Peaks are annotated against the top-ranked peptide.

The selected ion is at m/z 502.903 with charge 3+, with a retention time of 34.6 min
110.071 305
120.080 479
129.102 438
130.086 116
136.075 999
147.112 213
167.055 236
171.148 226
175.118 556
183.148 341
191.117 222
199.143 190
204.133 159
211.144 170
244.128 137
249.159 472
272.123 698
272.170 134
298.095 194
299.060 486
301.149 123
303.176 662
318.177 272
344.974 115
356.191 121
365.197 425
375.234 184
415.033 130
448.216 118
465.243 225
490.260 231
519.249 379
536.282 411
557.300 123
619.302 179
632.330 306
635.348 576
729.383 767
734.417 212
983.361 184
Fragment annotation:
175.12,y1 +R
375.23,y3 +VT
490.26,y4 +D
619.30,y5 +E
301.15,y5-H2O++
191.12,a2
110.07,Imm-H
120.08,Imm-F
Potential peptides: {"AFC[+57.0215]HITSAEDVTR": "highly likely, 90%"}
Mods: carbamidomethylation on C3; Calculated mass: 1505.6933 Da; Matched intensity: 18%; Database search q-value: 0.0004; From protein: Putative beta-phosphoglucomutase (NITMOv2_1428, A0A0K2GA83); Protein positions: 129-141; Protein's organism: Nitrospira moscoviensis; Order not shown by the fragments: A1-A8, V11-T12
Apparently also in the isolation window: GDVVVAFNGK, charge 2, m/z 503.27; its peaks: y1 147.11, y2 204.13, b3 272.12, y3 318.18, y4 465.24, y5 536.28, y6 635.35, y7 734.42

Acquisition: The sample was sourced from Nitrospira moscoviensis. The proteins had been digested by trypsin. MS instrument: Q Exactive.